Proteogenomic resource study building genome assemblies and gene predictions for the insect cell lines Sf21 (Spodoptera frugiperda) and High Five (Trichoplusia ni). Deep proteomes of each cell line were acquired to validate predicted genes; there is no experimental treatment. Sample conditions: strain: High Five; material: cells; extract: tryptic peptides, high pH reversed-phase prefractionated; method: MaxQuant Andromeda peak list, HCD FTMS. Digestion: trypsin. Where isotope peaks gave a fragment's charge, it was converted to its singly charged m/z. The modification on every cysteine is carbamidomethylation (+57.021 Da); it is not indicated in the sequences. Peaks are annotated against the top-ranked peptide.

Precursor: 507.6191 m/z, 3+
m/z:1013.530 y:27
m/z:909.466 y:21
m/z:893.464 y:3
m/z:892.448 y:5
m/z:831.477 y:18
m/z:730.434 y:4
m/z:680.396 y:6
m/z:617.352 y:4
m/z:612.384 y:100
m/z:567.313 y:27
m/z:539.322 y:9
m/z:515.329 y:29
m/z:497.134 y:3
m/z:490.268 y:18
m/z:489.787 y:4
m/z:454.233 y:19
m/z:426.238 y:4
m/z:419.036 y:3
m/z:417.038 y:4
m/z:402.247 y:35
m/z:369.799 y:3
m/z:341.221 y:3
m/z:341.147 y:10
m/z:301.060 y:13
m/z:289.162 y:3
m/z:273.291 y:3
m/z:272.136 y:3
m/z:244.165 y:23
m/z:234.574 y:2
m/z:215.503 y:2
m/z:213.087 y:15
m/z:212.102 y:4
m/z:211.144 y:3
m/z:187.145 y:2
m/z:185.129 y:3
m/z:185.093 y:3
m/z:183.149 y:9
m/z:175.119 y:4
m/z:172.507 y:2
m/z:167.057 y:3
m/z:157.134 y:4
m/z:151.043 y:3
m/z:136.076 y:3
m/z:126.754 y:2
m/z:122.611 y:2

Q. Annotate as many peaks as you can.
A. y1 +R (175.119), y2 +N (289.162), y3 +L (402.247), y4 +L (515.329), y5 +P (612.384), b2 +IP (211.144), b4 +NE (454.233), b5 +L (567.313), b6 +L (680.396), b8 +ND (909.466), y2-NH3 (272.136), b8-NH3 (892.448), a2 (183.149), a4 (426.238), a5 (539.322), internal-DP-CO (185.093), internal-PN (212.102), internal-DP (213.087), internal-PNE (341.147), internal-LLN (341.221)

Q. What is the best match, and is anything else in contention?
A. IPNELLNDPLLNR
How sure: confident